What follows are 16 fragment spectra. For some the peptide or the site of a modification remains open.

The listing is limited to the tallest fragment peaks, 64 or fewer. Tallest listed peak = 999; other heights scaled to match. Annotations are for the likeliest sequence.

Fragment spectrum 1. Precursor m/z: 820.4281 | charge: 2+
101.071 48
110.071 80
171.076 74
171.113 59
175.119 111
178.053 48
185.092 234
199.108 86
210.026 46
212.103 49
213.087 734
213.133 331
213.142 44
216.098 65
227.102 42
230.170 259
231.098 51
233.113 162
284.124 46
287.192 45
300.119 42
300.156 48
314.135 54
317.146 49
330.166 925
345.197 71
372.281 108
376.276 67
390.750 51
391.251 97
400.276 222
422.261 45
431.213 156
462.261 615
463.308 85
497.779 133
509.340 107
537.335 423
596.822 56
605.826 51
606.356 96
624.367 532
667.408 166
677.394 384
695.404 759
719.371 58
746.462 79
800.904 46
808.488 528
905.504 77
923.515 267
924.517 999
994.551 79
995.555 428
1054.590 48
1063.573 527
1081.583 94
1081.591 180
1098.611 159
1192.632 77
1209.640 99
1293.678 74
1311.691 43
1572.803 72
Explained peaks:
233.113,y2 +DV
330.166,y3 +P
431.213,y4 +T
287.192,b1 +[+229.1629]-G
400.276,b2 +I
537.335,b3 +H
624.367,b4 +S
695.404,b5 +A
808.488,b6 +I
923.515,b7 +D
462.261,b7++
994.551,b8 +A
497.779,b8++
1081.583,b9 +S
1209.640,b10 +Q
606.356,b4-H2O
677.394,b5-H2O
905.504,b7-H2O
1063.573,b9-H2O
372.281,a2
509.340,a3
667.408,a5
171.113,internal TP-CO
185.092,internal PD-CO
199.108,internal TP
213.087,internal PD
216.098,internal SQ
300.156,internal AID
314.135,internal TPD
317.146,internal SQT
101.071,Q immonium
110.071,H immonium
230.170,tag ion
Sequence: [+229.1629]-GIHSAIDASQTPDV (0.99)
Elemental formula: C67[13C]4H115N18[15N]O25
Error: +0.0 ppm
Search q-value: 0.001
Protein match: Adenylate kinase 2, mitochondrial (AK2, P54819)
Protein's organism: Homo sapiens
Termini: one end was not made by the enzyme

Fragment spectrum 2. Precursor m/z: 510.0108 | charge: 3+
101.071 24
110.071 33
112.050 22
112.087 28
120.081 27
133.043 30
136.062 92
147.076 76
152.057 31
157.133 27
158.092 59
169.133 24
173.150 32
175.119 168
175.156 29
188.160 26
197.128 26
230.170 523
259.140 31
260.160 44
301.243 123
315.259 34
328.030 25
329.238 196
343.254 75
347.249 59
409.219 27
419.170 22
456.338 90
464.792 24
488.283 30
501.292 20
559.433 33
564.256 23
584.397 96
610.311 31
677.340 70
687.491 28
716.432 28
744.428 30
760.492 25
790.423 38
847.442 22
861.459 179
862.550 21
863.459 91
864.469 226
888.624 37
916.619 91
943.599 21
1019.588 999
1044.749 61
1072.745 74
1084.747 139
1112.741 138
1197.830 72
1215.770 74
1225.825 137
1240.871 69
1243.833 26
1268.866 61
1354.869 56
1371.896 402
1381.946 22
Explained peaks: none
Sequence: unassigned

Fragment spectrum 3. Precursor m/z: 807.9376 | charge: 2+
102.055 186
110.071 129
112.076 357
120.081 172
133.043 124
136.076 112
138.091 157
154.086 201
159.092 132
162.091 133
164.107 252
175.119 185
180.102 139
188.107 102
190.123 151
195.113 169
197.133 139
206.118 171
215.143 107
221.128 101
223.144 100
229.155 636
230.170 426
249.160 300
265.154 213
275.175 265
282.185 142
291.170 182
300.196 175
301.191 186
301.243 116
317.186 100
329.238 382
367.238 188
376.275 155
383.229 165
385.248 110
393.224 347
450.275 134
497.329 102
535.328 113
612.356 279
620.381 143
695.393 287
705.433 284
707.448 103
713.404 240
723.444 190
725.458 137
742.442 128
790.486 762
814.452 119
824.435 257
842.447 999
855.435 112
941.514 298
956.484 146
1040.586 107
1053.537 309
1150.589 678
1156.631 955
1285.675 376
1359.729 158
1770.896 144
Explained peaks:
229.155,y2 +PL
742.442,b4
1156.631,b7 +IWD
1285.675,b8 +E
855.435,y7-H2O
102.055,E immonium
159.092,W immonium
230.170,tag ion
Sequence: [+229.1629]-RLENIWDETPL (0.30) or other (0.70)

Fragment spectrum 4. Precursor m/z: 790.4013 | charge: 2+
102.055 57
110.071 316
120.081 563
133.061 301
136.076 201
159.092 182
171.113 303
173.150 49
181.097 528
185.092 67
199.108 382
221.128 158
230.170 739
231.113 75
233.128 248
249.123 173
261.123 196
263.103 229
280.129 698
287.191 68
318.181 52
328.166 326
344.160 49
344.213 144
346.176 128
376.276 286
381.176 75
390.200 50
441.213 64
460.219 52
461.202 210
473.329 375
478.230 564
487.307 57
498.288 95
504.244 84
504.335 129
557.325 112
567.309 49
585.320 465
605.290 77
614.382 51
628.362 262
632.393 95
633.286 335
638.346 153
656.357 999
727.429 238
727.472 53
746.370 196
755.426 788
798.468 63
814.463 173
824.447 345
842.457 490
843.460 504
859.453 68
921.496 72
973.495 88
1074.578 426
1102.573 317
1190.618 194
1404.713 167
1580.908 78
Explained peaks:
133.061,y1 +N
280.129,y2 +F
381.176,y3 +T
478.230,y4 +P
287.191,b1 +[+229.1629]-G
344.213,b2 +G
498.288,b4 +PG
585.320,b5 +S
656.357,b6 +A
755.426,b7 +V
842.457,b8 +S
1102.573,b10 +PY
263.103,y2-NH3
460.219,y4-H2O
461.202,y4-NH3
567.309,b5-H2O
638.346,b6-H2O
824.447,b8-H2O
921.496,b9-H2O
557.325,a5
628.362,a6
727.429,a7
814.463,a8
1074.578,a10
171.113,internal AV
181.097,internal PT-H2O
185.092,internal SP
199.108,internal PT
221.128,internal TF-CO
231.113,internal TF-H2O
233.128,internal PY-CO
249.123,internal TF
261.123,internal PY
328.166,internal PTF-H2O
346.176,internal PTF
120.081,F immonium
136.076,Y immonium
230.170,tag ion
843.460,b8 13C
Sequence: [+229.1629]-GGPGSAVSPYPTFN (0.99)
Elemental formula: C69[13C]4H107N16[15N]O22
Error: -0.0 ppm
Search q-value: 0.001
Protein match: Annexin A1 (ANXA1, P04083)
Protein's organism: Homo sapiens
Termini: one end was not made by the enzyme

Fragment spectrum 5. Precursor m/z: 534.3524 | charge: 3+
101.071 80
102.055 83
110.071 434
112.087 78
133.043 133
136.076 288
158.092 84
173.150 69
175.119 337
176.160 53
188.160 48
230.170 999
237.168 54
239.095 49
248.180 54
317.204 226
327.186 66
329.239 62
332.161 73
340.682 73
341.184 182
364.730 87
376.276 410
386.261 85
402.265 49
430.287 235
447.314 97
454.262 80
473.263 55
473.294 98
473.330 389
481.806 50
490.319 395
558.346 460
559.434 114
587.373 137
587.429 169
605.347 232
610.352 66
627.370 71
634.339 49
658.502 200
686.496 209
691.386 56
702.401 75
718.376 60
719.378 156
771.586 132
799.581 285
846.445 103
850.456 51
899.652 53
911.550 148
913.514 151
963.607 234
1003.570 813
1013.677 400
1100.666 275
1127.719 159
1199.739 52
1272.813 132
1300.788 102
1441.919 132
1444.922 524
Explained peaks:
376.276,y1 +K[+229.1629]
473.330,y2 +P
237.168,y2++
587.373,y3 +N
702.401,y4 +D
587.429,b1 +[+229.1629]-K[+229.1629]
686.496,b2 +V
799.581,b3 +L
1013.677,b5 +VD
1127.719,b6 +N
559.434,a1
658.502,a2
771.586,a3
230.170,tag ion
Sequence: [+229.1629]-K[+229.1629]VLVDNPK[+229.1629] with an M+1 precursor (0.99)
Elemental formula: C65[13C]12H133N14[15N]3O18
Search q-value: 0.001
Protein match: Integrin beta-4 (ITGB4, P16144)
Protein's organism: Homo sapiens

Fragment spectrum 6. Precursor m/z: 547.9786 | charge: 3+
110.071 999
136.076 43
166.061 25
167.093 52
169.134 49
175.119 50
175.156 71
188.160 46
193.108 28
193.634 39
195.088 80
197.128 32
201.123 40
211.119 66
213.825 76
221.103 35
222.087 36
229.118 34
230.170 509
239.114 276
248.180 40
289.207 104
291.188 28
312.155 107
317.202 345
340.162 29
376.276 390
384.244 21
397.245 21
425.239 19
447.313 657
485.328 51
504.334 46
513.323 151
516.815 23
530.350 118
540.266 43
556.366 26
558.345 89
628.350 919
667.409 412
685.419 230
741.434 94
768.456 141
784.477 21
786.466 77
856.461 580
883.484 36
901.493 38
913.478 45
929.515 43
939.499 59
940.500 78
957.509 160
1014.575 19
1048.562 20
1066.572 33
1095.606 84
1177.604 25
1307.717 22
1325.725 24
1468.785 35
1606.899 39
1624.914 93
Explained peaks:
376.276,y1 +K[+229.1629]
447.313,y2 +A
685.419,y4 +HT
786.466,y5 +T
901.493,y6 +D
1014.575,y7 +I
1325.725,y10 +PVD
317.202,b1 +[+229.1629]-S
513.323,b3 +PV
628.350,b4 +D
741.434,b5 +I
856.461,b6 +D
957.509,b7 +T
530.350,y3-H2O
667.409,y4-H2O
768.456,y5-H2O
883.484,y6-H2O
1307.717,y10-H2O
939.499,b7-H2O
1177.604,b9-H2O
289.207,a1
485.328,a3
929.515,a7
169.134,internal PV-CO
197.128,internal PV
201.123,internal DI-CO
211.119,internal TH-CO
221.103,internal TH-H2O
229.118,internal DI
239.114,internal TH
312.155,internal PVD
340.162,internal THT
425.239,internal PVDI
540.266,internal PVDID
110.071,H immonium
230.170,tag ion
Sequence: [+229.1629]-SPVDIDTHTAK[+229.1629] (0.99)
Elemental formula: C66[13C]8H122N16[15N]2O23
Error: +0.0 ppm
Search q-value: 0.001
Protein match: Carbonic anhydrase 2 (CA2, P00918)
Protein's organism: Homo sapiens
Termini: one end was not made by the enzyme

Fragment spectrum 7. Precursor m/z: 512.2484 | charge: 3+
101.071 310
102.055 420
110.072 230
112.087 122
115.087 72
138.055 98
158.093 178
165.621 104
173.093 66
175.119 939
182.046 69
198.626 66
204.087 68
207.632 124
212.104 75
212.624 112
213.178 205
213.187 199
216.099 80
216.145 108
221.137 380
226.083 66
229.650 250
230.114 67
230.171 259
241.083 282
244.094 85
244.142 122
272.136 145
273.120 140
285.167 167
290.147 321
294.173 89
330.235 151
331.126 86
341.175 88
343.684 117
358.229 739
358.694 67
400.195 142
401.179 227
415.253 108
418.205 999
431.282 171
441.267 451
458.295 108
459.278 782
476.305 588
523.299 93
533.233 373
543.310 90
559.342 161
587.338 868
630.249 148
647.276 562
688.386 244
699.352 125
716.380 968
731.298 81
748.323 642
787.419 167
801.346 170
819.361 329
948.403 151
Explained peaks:
175.119,y1 +R
290.147,y2 +N[+0.9840]
418.205,y3 +Q
533.233,y4 +D
647.276,y5 +N
748.323,y6 +T
819.361,y7 +A
948.403,y8 +E
358.229,b1 +[+229.1629]-Q
459.278,b2 +T
587.338,b3 +Q
716.380,b4 +E
787.419,b5 +A
158.093,y1-NH3
272.136,y2-H2O
273.120,y2-NH3
400.195,y3-H2O
401.179,y3-NH3
630.249,y5-NH3
731.298,y6-NH3
801.346,y7-H2O
441.267,b2-H2O
699.352,b4-NH3
330.235,a1
431.282,a2
559.342,a3
688.386,a4
173.093,internal AT
212.104,internal TQ-H2O
216.099,internal TN
230.114,internal TQ
244.094,internal DQ
331.126,internal TND
101.071,Q immonium
102.055,E immonium
112.087,R-NH3 immonium
230.171,tag ion
Sequence: [+229.1629]-QTQEATNDQN[+0.9840]R (0.98)
Elemental formula: C57[13C]4H100N19[15N]O26
Error: +0.8 ppm
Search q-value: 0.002
Protein match: Cornulin (CRNN, Q9UBG3)
Protein's organism: Homo sapiens

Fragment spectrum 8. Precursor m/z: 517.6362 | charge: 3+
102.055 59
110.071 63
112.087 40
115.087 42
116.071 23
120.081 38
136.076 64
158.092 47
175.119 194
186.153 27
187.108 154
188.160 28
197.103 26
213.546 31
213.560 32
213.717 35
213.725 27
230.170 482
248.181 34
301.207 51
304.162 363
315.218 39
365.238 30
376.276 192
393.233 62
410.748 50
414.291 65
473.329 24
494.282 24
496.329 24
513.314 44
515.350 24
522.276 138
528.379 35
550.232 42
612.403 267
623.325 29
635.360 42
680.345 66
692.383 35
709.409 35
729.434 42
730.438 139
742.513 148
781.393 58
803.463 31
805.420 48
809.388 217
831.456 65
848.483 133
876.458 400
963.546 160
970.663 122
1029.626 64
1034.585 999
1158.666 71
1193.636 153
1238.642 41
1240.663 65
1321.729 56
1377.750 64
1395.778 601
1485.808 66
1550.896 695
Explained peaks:
376.276,y1 +K[+229.1629]
315.218,y3++ +PR
742.513,y4 +I
1029.626,y7 +TGE
1158.666,y8 +E
393.233,b1 +[+229.1629]-Y
522.276,b2 +E
623.325,b3 +T
680.345,b4 +G
809.388,b5 +E
515.350,y2-NH3
612.403,y3-NH3
365.238,a1
494.282,a2
781.393,a5
1550.896,parent
102.055,E immonium
112.087,R-NH3 immonium
136.076,Y immonium
230.170,tag ion
Sequence: [+229.1629]-YETGEIPRK[+229.1629] (0.99)
Elemental formula: C64[13C]8H117N15[15N]2O20
Error: -0.1 ppm
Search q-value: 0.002
Protein match: Nucleolar protein 56 (NOP56, O00567)
Protein's organism: Homo sapiens
Termini: one end was not made by the enzyme

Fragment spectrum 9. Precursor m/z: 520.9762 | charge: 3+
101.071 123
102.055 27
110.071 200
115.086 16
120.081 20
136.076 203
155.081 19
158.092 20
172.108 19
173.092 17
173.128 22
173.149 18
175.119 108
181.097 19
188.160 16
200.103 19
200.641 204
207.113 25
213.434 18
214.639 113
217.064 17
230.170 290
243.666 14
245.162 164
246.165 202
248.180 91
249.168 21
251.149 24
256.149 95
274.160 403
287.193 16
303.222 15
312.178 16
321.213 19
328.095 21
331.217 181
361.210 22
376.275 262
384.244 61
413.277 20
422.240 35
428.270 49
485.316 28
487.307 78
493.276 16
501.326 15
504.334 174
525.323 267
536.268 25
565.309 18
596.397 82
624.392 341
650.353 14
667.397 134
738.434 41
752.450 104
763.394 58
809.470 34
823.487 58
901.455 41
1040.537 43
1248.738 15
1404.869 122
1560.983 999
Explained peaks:
376.275,y1 +K[+229.1629]
504.334,y2 +Q
667.397,y3 +Y
738.434,y4 +A
809.470,y5 +A
331.217,b1 +[+229.1629]-T
428.270,b2 +P
525.323,b3 +P
624.392,b4 +V
752.450,b5 +Q
823.487,b6 +A
487.307,y2-NH3
361.210,y4-NH3++
303.222,a1
596.397,a4
422.240,internal PPVQ
493.276,internal PPVQA
101.071,Q immonium
136.076,Y immonium
230.170,tag ion
Sequence: [+229.1629]-TPPVQAAYQK[+229.1629] (0.99)
Elemental formula: C66[13C]8H119N15[15N]2O19
Error: -0.6 ppm
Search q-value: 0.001
Protein match: Hemoglobin subunit beta (HBB, P68871)
Protein's organism: Homo sapiens
Termini: one end was not made by the enzyme

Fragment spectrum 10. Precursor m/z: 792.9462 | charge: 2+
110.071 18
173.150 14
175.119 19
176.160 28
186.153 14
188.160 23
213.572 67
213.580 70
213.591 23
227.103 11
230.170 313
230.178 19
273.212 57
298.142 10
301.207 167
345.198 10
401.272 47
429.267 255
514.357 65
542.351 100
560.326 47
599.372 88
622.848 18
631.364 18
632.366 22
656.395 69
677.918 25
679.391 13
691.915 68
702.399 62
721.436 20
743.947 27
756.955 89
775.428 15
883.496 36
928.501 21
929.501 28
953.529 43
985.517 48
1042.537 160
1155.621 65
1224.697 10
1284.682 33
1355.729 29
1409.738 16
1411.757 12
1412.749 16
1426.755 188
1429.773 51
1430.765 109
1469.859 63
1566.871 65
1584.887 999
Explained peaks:
175.119,y1 +R
301.207,b1 +[+229.1629]-A
429.267,b3 +AG
542.351,b4 +L
599.372,b5 +G
273.212,a1
401.272,a3
514.357,a4
230.170,tag ion
Sequence: [+229.1629]-AAGLGRAPASAAWR with an M+1 precursor (0.45) or other (0.55)

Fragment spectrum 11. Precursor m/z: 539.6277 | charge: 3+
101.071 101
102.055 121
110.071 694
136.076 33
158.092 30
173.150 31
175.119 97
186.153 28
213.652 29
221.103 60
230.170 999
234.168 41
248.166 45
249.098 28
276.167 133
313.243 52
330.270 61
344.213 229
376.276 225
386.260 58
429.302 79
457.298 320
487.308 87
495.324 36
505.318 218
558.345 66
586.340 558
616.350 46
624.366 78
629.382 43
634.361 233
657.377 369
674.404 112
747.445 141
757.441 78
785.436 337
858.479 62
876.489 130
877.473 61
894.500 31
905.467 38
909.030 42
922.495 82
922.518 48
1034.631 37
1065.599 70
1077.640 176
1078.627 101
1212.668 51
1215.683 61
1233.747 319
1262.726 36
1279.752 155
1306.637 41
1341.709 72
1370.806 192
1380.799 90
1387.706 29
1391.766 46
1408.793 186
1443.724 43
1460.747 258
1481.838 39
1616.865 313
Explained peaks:
175.119,y1 +R
276.167,y2 +T
1065.599,b5
1212.668,b6 +F
1341.709,b7 +E
158.092,y1-NH3
1616.865,parent
102.055,E immonium
136.076,Y immonium
230.170,tag ion
Sequence: [+229.1629]-YEGK[+229.1629]EFETR (0.55) or other (0.45)

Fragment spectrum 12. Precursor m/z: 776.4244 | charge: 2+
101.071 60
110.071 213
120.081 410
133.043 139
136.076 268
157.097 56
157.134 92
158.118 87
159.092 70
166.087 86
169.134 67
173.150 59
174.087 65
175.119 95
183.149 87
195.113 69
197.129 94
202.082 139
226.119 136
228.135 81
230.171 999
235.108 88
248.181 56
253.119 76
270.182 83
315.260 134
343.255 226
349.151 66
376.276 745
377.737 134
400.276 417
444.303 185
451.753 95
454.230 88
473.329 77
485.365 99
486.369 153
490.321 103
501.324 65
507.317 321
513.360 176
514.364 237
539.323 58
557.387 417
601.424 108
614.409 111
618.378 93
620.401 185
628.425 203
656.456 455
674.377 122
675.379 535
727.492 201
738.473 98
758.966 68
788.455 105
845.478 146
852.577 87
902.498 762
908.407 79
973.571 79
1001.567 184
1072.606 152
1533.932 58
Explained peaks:
166.087,y1 +F
253.119,y2 +S
343.255,b1 +[+229.1629]-L
444.303,b2 +T
557.387,b3 +L
628.425,b4 +A
788.455,b5 +C[+57.0215]
845.478,b6 +G
902.498,b7 +G
1001.567,b8 +V
1072.606,b9 +A
235.108,y2-H2O
349.151,y3-H2O
315.260,a1
973.571,a8
228.135,internal GVA
120.081,F immonium
133.043,C(cam) immonium
230.171,tag ion
Sequence: [+229.1629]-LTLAC[+57.0215]GGVALNSF (0.99)
Elemental formula: C66[13C]4H115N16[15N]O20S
Error: +0.8 ppm
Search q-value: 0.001
Protein match: T-complex protein 1 subunit zeta (CCT6A, P40227)
Protein's organism: Homo sapiens
Termini: one end was not made by the enzyme

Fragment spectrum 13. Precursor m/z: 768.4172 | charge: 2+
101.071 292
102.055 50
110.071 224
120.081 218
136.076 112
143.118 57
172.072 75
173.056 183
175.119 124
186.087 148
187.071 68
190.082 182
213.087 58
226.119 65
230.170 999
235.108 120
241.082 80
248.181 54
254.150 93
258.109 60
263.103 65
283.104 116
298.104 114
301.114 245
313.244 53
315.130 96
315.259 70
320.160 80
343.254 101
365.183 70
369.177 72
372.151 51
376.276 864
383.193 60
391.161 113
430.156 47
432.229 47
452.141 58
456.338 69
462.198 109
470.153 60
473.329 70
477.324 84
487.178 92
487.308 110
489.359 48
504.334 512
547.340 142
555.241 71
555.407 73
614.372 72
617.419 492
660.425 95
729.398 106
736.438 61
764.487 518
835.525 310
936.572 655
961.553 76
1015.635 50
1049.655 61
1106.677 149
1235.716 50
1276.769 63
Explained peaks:
376.276,y1 +K[+229.1629]
504.334,y2 +Q
617.419,y3 +L
764.487,y4 +F
835.525,y5 +A
936.572,y6 +T
1049.655,y7 +I
1106.677,y8 +G
1235.716,y9 +E
173.056,b2 +DG
301.114,b3 +Q
430.156,b4 +E
487.178,b5 +G
487.308,y2-NH3
283.104,b3-H2O
470.153,b5-NH3
186.087,internal GQ
187.071,internal EG
258.109,internal QE
315.130,internal GQE
320.160,internal TAF
372.151,internal GQEG
101.071,Q immonium
102.055,E immonium
120.081,F immonium
230.170,tag ion
Sequence: DGQEGITAFLQK[+229.1629] (0.99)
Elemental formula: C65[13C]4H111N16[15N]O22
Error: +0.3 ppm
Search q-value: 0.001
Protein match: Enoyl-CoA hydratase domain-containing protein 3, mitochondrial (ECHDC3, Q96DC8)
Protein's organism: Homo sapiens

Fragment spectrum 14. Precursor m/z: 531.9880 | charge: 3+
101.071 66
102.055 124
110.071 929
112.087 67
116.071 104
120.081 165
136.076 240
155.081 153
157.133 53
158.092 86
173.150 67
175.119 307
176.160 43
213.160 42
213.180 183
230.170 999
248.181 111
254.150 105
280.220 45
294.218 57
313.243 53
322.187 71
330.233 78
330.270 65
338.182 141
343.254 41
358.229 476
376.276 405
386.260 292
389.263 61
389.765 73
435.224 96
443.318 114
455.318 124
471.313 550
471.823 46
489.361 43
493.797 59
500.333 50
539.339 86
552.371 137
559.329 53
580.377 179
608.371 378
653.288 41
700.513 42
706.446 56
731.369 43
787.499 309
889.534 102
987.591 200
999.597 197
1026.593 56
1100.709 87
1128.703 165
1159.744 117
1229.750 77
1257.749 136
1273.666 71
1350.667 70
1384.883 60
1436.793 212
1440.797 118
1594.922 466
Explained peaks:
435.224,y4
889.534,y6 +PK[+229.1629]
493.797,y7++ +P
358.229,b1 +[+229.1629]-Q
471.313,b2 +I
608.371,b3 +H
1159.744,b6 +PPK[+229.1629]
580.377,b6++
330.233,a1
443.318,a2
254.150,internal PGV
552.371,internal PPK[+229.1629]
706.446,internal PPK[+229.1629]PG
101.071,Q immonium
110.071,H immonium
136.076,Y immonium
230.170,tag ion
Sequence: [+229.1629]-QIHPPK[+229.1629]PGVY (0.95)
Elemental formula: C70[13C]8H122N16[15N]2O17
Error: -1.4 ppm
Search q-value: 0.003
Protein match: Sciellin (SCEL, O95171)
Protein's organism: Homo sapiens
Termini: one end was not made by the enzyme

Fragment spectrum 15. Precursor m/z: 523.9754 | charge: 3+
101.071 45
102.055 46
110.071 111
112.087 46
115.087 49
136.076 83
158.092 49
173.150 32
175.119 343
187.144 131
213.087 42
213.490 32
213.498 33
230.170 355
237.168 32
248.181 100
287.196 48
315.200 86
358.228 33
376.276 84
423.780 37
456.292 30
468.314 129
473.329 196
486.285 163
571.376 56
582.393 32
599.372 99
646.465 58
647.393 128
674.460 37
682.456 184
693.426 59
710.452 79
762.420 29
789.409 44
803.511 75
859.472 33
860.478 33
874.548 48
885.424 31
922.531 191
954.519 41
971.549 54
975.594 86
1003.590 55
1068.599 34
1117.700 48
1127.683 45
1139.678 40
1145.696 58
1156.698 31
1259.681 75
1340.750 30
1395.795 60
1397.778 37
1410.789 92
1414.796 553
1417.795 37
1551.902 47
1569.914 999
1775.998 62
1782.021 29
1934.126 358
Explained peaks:
175.119,y1 +R
971.549,y7
358.228,b2 +[+229.1629]-GA
486.285,b4 +AG
599.372,b5 +L
1395.795,b11
158.092,y1-NH3
954.519,y7-NH3
571.376,a5
1569.914,parent
112.087,R-NH3 immonium
230.170,tag ion
Sequence: [+229.1629]-GAAGLP[+15.9949]GPK[+229.1629]GDR (0.35) or other (0.65)

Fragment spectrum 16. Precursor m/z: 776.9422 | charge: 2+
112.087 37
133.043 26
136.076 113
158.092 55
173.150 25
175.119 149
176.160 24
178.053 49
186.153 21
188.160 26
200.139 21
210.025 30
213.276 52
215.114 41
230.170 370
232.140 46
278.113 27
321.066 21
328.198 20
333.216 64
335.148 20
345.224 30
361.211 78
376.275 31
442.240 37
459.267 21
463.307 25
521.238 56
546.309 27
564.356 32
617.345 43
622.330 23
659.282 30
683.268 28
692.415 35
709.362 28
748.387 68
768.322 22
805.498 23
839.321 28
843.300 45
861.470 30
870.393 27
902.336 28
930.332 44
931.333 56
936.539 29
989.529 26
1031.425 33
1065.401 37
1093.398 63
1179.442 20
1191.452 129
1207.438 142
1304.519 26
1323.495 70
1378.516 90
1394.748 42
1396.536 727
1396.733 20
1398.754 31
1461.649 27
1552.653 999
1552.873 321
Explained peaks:
376.275,y1 +K[+229.1629]
463.307,y2 +S
564.356,y3 +T
692.415,y4 +Q
805.498,y5 +I
936.539,y6 +M
546.309,b3 +[+229.1629]-TNT
617.345,b4 +A
748.387,b5 +M
861.470,b6 +I
989.529,b7 +Q
1552.873,parent
230.170,tag ion
Sequence: [+229.1629]-TNTAMIQTSK[+229.1629] (0.90)
Elemental formula: C60[13C]8H119N15[15N]2O21S
Error: +0.1 ppm
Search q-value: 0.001
Protein match: Keratin, type I cytoskeletal 13 (KRT13, P13646)
Protein's organism: Homo sapiens
Termini: one end was not made by the enzyme

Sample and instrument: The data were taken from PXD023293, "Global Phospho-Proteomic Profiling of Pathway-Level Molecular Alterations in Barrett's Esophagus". In terms of species, the sample is from Homo sapiens. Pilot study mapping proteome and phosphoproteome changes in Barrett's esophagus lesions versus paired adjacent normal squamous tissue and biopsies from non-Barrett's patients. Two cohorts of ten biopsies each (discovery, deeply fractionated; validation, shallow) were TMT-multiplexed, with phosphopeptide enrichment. Protein digestion was performed with trypsin. Instrument of acquisition: Q Exactive HF-X. Fragment peaks have been charge-reduced to 1+ wherever their charge could be determined.